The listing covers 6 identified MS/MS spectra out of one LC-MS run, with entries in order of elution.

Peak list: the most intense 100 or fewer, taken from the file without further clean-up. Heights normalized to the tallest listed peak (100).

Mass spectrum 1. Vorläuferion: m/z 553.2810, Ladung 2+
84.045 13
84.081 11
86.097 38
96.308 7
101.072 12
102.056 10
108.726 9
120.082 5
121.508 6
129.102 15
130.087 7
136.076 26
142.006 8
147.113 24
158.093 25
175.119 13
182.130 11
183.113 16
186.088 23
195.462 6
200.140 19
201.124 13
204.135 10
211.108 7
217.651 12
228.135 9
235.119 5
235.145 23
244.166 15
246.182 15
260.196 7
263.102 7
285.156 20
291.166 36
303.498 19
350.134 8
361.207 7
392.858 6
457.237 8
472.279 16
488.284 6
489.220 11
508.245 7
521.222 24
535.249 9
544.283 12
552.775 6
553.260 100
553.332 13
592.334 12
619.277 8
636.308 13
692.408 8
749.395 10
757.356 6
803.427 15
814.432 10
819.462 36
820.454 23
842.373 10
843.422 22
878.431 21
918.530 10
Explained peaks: 147.113 -> y(1), 246.182 -> y(2), 361.207 -> y(3), 508.245 -> y(4), 636.308 -> y(5), 749.395 -> y(6), 878.431 -> y(7), 228.135 -> b(2), 129.102 -> y(1)-H2O, 130.087 -> y(1)-NH3, 619.277 -> y(5)-NH3, 814.432 -> y(7)-CH4SO, 211.108 -> b(2)-NH3, 842.373 -> b(7)-H2O, 101.072 -> a(1), 200.140 -> a(2), 544.283 -> prec-H2O²⁺, 84.045 -> immonium E-H2O, 84.081 -> immonium K-NH3, 86.097 -> immonium L/I, 102.056 -> immonium E
Plausible peptides:
  QVEIQM[+15.9949]DVK (prob. 99%)
Modifications: oxidation on M6; Elemental formula: C46H80N12O17S; Bonds covered: 7 of 8; Protein: Probable ribosome biogenesis protein RLP24 (RpL24-like, Q9VGN9); Species: Drosophila melanogaster; Precursor neutral mass: 1104.547 Da; Stretches of unproven order: Q1-V2
Further peaks fit a co-eluting peptide: NAVGAVSSATVK, charge 2, m/z 552.31; its peaks: 186.088 -> b(2), 285.156 -> b(3), 592.334 -> y(6), 819.462 -> y(9), 918.530 -> y(10)

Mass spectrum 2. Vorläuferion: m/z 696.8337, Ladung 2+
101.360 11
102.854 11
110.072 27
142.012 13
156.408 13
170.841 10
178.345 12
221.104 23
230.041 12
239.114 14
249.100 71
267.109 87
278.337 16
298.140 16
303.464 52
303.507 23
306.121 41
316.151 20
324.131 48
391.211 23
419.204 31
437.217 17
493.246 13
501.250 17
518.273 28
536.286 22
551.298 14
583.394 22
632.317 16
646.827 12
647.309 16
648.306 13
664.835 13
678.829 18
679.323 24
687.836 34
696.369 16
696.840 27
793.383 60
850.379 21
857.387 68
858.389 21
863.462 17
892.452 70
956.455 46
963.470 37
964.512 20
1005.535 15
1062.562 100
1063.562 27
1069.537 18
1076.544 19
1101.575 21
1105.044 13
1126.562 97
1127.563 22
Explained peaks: 857.387 -> y(7), 956.455 -> y(8), 1069.537 -> y(9), 1126.562 -> y(10), 632.317 -> y(11)²⁺, 267.109 -> b(2), 324.131 -> b(3), 437.217 -> b(4), 536.286 -> b(5), 793.383 -> y(7)-CH4SO, 892.452 -> y(8)-CH4SO, 1005.535 -> y(9)-CH4SO, 1062.562 -> y(10)-CH4SO, 249.100 -> b(2)-H2O, 306.121 -> b(3)-H2O, 419.204 -> b(4)-H2O, 518.273 -> b(5)-H2O, 239.114 -> a(2), 664.835 -> prec-CH4SO²⁺, 687.836 -> prec-H2O²⁺, 696.840 -> prec²⁺, 110.072 -> immonium H, 858.389 -> y(7) iso1, 1063.562 -> y(10)-CH4SO iso1, 1127.563 -> y(10) iso1
Plausible peptides:
  EHGLVFM[+15.9949]ETSAR (prob. 90%)
Modifications: oxidation on M7; Elemental formula: C59H93N17O20S; Bonds covered: 5 of 11; Protein: Ras-related protein Rab-2 (Rab2, O18333); Species: Drosophila melanogaster; Precursor neutral mass: 1391.653 Da; Stretches of unproven order: F6-R12

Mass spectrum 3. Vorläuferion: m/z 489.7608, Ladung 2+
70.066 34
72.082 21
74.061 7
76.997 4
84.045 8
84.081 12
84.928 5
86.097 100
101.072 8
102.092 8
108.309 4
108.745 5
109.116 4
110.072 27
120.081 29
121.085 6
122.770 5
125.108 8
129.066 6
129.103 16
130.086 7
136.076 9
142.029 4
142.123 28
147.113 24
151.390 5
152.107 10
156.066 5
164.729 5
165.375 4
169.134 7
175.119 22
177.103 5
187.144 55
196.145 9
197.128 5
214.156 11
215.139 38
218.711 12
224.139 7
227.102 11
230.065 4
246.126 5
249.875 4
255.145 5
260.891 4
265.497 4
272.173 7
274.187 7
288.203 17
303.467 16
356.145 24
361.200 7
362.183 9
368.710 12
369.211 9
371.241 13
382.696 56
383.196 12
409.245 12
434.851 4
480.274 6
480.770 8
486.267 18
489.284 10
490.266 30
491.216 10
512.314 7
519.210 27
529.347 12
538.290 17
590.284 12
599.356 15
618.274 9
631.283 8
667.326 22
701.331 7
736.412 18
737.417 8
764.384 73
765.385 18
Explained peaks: 147.113 -> y(1), 409.245 -> y(3), 538.290 -> y(4), 667.326 -> y(5), 764.384 -> y(6), 382.696 -> y(6)²⁺, 215.139 -> b(2), 129.103 -> y(1)-H2O, 130.086 -> y(1)-NH3, 197.128 -> b(2)-H2O, 187.144 -> a(2), 227.102 -> internal PE, 356.145 -> internal PEE, 519.210 -> internal PEEY, 618.274 -> internal PEEYV, 70.066 -> immonium P, 72.082 -> immonium V, 74.061 -> immonium T, 84.045 -> immonium E-H2O, 84.081 -> immonium K-NH3, 86.097 -> immonium L/I, 136.076 -> immonium Y, 383.196 -> y(6)²⁺ iso1, 765.385 -> y(6) iso1
Plausible peptides:
  LTPEEYVK (prob. 98%)
Modifications: none; Elemental formula: C45H71N9O15; Bonds covered: 5 of 7; Protein: Ribonuclease Z, mitochondrial (RNaseZ, Q8MKW7); Species: Drosophila melanogaster; Precursor neutral mass: 977.507 Da; Stretches of unproven order: L1-T2, Y6-V7

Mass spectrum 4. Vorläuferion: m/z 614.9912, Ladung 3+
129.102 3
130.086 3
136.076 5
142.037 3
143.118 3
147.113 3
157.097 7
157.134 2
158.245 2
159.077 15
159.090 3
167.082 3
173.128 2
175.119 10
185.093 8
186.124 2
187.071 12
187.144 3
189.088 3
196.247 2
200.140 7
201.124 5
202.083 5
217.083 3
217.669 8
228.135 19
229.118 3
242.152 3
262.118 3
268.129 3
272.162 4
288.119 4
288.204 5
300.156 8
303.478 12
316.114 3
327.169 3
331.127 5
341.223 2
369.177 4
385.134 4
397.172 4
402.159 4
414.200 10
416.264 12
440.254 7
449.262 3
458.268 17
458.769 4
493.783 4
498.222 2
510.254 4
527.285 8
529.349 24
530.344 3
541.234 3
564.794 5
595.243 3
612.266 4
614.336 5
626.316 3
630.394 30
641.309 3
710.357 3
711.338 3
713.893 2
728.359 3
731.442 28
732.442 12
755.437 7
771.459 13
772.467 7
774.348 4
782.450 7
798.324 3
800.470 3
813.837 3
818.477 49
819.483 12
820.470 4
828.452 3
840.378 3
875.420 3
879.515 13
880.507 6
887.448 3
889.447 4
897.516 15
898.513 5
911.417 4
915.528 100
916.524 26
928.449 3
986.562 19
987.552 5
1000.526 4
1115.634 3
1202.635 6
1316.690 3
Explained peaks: 175.119 -> y(1), 288.204 -> y(2), 416.264 -> y(3), 529.349 -> y(4), 630.394 -> y(5), 731.442 -> y(6), 818.477 -> y(7), 915.528 -> y(8), 458.268 -> y(8)²⁺, 986.562 -> y(9), 493.783 -> y(9)²⁺, 1202.635 -> y(11), 1316.690 -> y(12), 187.071 -> b(2), 300.156 -> b(3), 414.200 -> b(4), 527.285 -> b(5), 728.359 -> b(7), 928.449 -> b(9), 800.470 -> y(7)-H2O, 897.516 -> y(8)-H2O, 449.262 -> y(8)-H2O²⁺, 397.172 -> b(4)-NH3, 510.254 -> b(5)-NH3, 710.357 -> b(7)-H2O, 711.338 -> b(7)-NH3, 840.378 -> b(8)-NH3, 911.417 -> b(9)-NH3, 159.077 -> a(2), 272.162 -> a(3), 157.097 -> internal PS-CO, 167.082 -> internal PS-H2O, 185.093 -> internal PS, 189.088 -> internal ST, 200.140 -> internal IN-CO, 202.083 -> internal NS, 217.083 -> internal SE, 228.135 -> internal IN, 242.152 -> internal LQ, 288.119 -> internal SEA, 331.127 -> internal NSE, 458.769 -> y(8)²⁺ iso1, 732.442 -> y(6) iso1, 819.483 -> y(7) iso1, 898.513 -> y(8)-H2O iso1, 916.524 -> y(8) iso1
Plausible peptides:
  DAINLNSEAPSTTLQIR (prob. 99%)
Modifications: none; Elemental formula: C77H131N23O29; Bonds covered: 15 of 16; Protein: GH01724p (p47, Q7K3Z3); Species: Drosophila melanogaster; Precursor neutral mass: 1841.952 Da; Stretches of unproven order: D1-A2

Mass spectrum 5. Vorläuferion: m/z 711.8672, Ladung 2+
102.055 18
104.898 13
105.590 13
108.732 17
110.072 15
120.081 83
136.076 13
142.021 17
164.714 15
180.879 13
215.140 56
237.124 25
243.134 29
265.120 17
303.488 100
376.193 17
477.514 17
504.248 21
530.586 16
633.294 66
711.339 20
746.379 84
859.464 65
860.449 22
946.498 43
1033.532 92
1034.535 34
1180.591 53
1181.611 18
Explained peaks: 376.193 -> y(3), 504.248 -> y(4), 633.294 -> y(5), 746.379 -> y(6), 859.464 -> y(7), 946.498 -> y(8), 1033.532 -> y(9), 1180.591 -> y(10), 243.134 -> b(2), 102.055 -> a(1), 215.140 -> a(2), 120.081 -> immonium F, 1034.535 -> y(9) iso1
Plausible peptides:
  ELFSSLLEQSNR (prob. 99%)
Modifications: none; Elemental formula: C61H99N17O22; Bonds covered: 8 of 11; Protein: CHK domain ov2 (CHKov2, Q9VBS0); Species: Drosophila melanogaster; Precursor neutral mass: 1421.720 Da; Stretches of unproven order: E1-L2, S10-R12

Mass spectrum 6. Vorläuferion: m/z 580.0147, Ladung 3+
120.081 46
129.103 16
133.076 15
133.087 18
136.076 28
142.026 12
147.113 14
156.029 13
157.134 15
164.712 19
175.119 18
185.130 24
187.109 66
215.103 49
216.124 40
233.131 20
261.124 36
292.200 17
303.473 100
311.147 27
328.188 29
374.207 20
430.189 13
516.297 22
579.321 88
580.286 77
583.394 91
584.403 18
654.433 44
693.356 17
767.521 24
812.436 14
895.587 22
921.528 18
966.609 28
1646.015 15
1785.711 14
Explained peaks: 175.119 -> y(1), 583.394 -> y(5), 292.200 -> y(5)²⁺, 654.433 -> y(6), 767.521 -> y(7), 966.609 -> y(9), 215.103 -> b(2), 328.188 -> b(3), 187.109 -> a(2), 157.134 -> internal LA-CO, 185.130 -> internal LA, 233.131 -> internal PY-CO, 261.124 -> internal PY, 374.207 -> internal PYL, 136.076 -> immonium Y
Plausible peptides:
  DVLAPYLAQLAPVLVR (prob. 99%)
Modifications: none; Elemental formula: C82H136N20O21; Bonds covered: 7 of 15; Protein: Transportin-1 (Tnpo, Q86PD5); Species: Drosophila melanogaster; Precursor neutral mass: 1737.022 Da; Stretches of unproven order: D1-V2, A4-L7, A8-Q9, P12-V15

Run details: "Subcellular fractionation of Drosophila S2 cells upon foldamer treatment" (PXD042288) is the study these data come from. The origin of the sample is Drosophila melanogaster. The study examines how synthetic foldamers that mimic double-stranded DNA affect the chromatin-bound proteome, with a focus on interference with the origin recognition complex. Drosophila cells were grown with 10 µM foldamer or without foldamer for 48 h, then separated into subcellular fractions for proteomic comparison. Cells were separated with a subcellular protein fractionation kit with an adapted MNase step, then digested by iST with SP3. Peptides were run on nanoLC C18 with a 50-min gradient and DDA on a Q Exactive HF or Orbitrap Exploris 480. The sample: material: cultured cells; medium: Schneider's Drosophila medium; time: 48 h. Digestion: trypsin. Instrument and fragmentation method: Q Exactive HF, HCD.